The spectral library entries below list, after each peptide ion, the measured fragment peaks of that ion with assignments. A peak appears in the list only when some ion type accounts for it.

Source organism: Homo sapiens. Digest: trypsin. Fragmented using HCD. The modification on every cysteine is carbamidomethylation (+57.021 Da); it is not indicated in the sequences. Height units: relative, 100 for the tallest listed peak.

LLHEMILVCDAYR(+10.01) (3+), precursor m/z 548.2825
133.044 19 <Imm-C(cam)>; 136.076 77 <Imm-Y>
185.127 35 <y1>; 199.181 51 <a2>
227.176 31 <b2>; 364.239 15 <b3>
419.228 36 <y3>; 534.257 39 <y4>
624.321 66 <b5>; 694.281 100 <y5>
737.404 72 <b6>; 850.510 24 <b7>
Match confidence: firm

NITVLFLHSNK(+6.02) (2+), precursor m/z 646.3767
135.122 2 <y1-H2O>; 153.133 2 <y1>
173.128 8 <internal TV-CO>; 183.113 9 <internal TV-H2O>
187.144 1 <internal IT-CO>; 200.139 100 <a2>
201.127 5 <internal TV>; 215.139 2 <internal IT>
225.098 2 <internal HS>; 228.134 29 <b2>
267.176 3 <y2>; 296.197 3 <internal ITV-H2O>
311.171 17 <b3-H2O>; 314.207 4 <internal ITV>
329.182 11 <b3>; 354.208 7 <y3>
398.220 2 <internal FLH>; 410.240 9 <b4-H2O>
428.250 3 <b4>; 432.755 3 <y7++>
461.275 2 <internal TVLF>; 473.257 3 <y4-H2O>
474.240 2 <y4-NH3>; 491.267 19 <y4>
511.303 2 <internal LFLH>; 532.813 4 <y9++>
541.334 1 <b5>; 604.351 10 <y5>
733.414 2 <y6-H2O>; 751.420 18 <y6>
846.489 2 <y7-H2O>; 847.480 2 <y7-NH3>
864.504 27 <y7>; 963.572 15 <y8>
1046.611 3 <y9-H2O>; 1047.602 4 <y9-NH3>
1064.619 47 <y9>
Match confidence: firm

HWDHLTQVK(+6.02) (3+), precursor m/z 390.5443
135.122 96 <y1-H2O>; 136.106 63 <y1-NH3>
153.133 78 <y1>; 159.091 26 <Imm-W>
230.114 58 <internal TQ>; 252.201 49 <y2>
279.612 11 <b4-H2O++>; 288.620 63 <b4++>
324.145 27 <b2>; 325.187 14 <internal LTQ-H2O>
329.181 19 <internal TQV>; 343.198 9 <internal LTQ>
345.162 26 <b5++>; 362.249 8 <y3-H2O>
363.233 19 <y3-NH3>; 366.228 22 <y6++>
380.261 13 <y3>; 384.538 38 <prec-H2O+++>
386.680 59 <b6-H2O++>; 387.176 26 <b6-H2O++ 13C>
395.686 35 <b6++>; 421.162 26 <b3-H2O>
423.741 8 <y7++>; 439.172 71 <b3>
450.709 36 <b7-H2O++>; 459.715 31 <b7++>
481.308 100 <y4>; 516.782 21 <y8++>
548.234 31 <a4>; 558.225 8 <b4-H2O>
576.231 76 <b4>; 577.228 23 <b4 13C>
594.391 33 <y5>; 790.365 19 <b6>
Match confidence: firm

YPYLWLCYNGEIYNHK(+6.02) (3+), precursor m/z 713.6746
133.043 32 <Imm-C(cam)>; 136.076 100 <Imm-Y>
153.133 4 <y1>; 159.092 14 <Imm-W>
172.071 4 <internal NG>; 233.128 21 <a2>
249.160 6 <internal YL-CO>; 252.109 3 <internal NH>
261.123 25 <b2>; 272.177 10 <y2-H2O>
274.124 4 <internal LC>; 277.155 4 <internal YL>
278.114 4 <internal YN>; 290.192 12 <y2>
296.107 6 <internal CY-CO>; 300.172 8 <internal LW>
324.100 4 <internal CY>; 374.208 16 <internal PYL>
387.212 3 <y3-NH3>; 404.235 11 <y3>
424.187 9 <b3>; 433.726 3 <y7++>
463.233 4 <internal YLW>; 509.279 5 <a4>
537.271 10 <b4>; 550.271 3 <y4-NH3>
560.288 10 <internal PYLW>; 567.298 21 <y4>
643.783 4 <y10-NH3++>; 652.295 4 <y10++>
673.372 9 <internal PYLWL>; 680.382 16 <y5>
695.356 6 <a5>; 723.350 12 <b5>
793.364 3 <y12-NH3++>; 808.438 6 <a6>
809.430 7 <y6>; 833.401 4 <internal PYLWLC>
836.434 15 <b6>; 849.414 3 <y7-NH3>
866.445 23 <y7>; 963.466 9 <y8-NH3>
968.467 3 <a7>; 980.489 15 <y8>
996.463 8 <b7>; 1143.553 10 <y9>
Match confidence: firm